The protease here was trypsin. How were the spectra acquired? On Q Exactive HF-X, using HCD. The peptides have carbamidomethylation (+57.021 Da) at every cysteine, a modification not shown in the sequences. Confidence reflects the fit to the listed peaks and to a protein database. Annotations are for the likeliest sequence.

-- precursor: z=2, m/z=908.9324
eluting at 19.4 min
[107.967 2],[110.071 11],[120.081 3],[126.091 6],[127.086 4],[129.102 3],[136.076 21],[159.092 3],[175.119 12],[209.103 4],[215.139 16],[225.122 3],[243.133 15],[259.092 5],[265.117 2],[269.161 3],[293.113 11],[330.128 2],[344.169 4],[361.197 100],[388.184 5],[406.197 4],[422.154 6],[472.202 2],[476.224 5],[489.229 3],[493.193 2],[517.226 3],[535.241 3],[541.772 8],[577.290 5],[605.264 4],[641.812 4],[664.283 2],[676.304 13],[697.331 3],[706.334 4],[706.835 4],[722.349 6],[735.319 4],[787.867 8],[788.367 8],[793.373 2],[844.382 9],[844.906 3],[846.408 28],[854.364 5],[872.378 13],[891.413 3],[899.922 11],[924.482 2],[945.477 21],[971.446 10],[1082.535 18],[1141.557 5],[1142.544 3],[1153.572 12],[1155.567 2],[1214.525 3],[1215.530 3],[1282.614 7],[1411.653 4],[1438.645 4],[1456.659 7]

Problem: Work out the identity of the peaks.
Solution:
  175.12 y1
  361.20 y2
  476.22 y3
  605.26 y4
  676.30 y5
  846.41 y6
  945.48 y7
  1082.54 y8
  541.77 y8++
  1153.57 y9
  577.29 y9++
  1282.61 y10
  641.81 y10++
  1411.65 y11
  706.33 y11++
  787.87 y12++
  243.13 b2
  406.20 b3
  535.24 b4
  664.28 b5
  735.32 b6
  872.38 b7
  971.45 b8
  1141.56 b9
  1456.66 b12
  344.17 y2-NH3
  697.33 y11-H2O++
  225.12 b2-H2O
  388.18 b3-H2O
  517.23 b4-H2O
  854.36 b7-H2O
  1438.65 b12-H2O
  215.14 a2
  844.38 a7
  899.92 parent-H2O++
  209.10 AH internal
  259.09 EE internal
  265.12 YE-CO internal
  293.11 YE internal
  330.13 EEA internal
  422.15 YEE internal
  493.19 YEEA internal
  110.07 Imm-H
  126.09 Imm-K(ac)-NH3
  136.08 Imm-Y
  159.09 Imm-W
  706.84 y11++ 13C
  788.37 y12++ 13C

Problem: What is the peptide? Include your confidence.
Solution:
1. ELYEEAHVK[+42.0106]AEDWR | very strong

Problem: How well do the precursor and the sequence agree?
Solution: Compared with the calculated m/z (908.9287), the error amounts to +4.1 ppm.

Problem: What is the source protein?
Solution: Nudix hydrolase domain-containing protein (SCO1775, Q9S225), residues 100 to 113.

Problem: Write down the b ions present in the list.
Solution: b2, b3, b4, b5, b6, b7, b8, b9 and b12.